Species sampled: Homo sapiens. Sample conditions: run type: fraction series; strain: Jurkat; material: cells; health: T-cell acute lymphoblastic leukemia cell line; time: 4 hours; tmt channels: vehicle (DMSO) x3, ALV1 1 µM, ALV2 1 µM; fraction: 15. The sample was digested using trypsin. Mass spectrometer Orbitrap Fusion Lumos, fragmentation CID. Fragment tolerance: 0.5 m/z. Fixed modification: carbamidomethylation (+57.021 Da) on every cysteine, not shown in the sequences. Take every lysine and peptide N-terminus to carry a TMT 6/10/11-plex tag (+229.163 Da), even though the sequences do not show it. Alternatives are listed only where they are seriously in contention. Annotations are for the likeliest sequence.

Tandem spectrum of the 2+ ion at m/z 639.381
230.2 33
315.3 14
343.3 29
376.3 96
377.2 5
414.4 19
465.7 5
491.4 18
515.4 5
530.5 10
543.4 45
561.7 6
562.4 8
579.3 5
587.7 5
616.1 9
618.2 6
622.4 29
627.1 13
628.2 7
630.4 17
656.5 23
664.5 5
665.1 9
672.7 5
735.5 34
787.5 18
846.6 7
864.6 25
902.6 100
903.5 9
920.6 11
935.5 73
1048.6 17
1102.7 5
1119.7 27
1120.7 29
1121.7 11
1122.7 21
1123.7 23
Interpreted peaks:
376.3 y1
491.4 y2
622.4 y3
735.5 y4
864.6 y5
935.5 y6
343.3 b1
414.4 b2
543.4 b3
656.5 b4
787.5 b5
902.6 b6
846.6 y5-H2O
315.3 a1
515.4 a3
630.4 prec-H2O++
377.2 y1 iso1
903.5 b6 iso1
What it could be: {"IAELMDK": "secure"}
PTMs: only the fixed ones
Chemical formula: C51[13C]8H102N10[15N]2O16S
Theoretical neutral mass: 1276.7467 Da
Explained intensity: 67%
Cleavages seen: 6 of 6
Protein match: Dihydropyrimidine dehydrogenase [NADP(+)] (DPYD, Q12882)
Measured neutral mass: 1276.747 Da
Order not shown by the fragments: none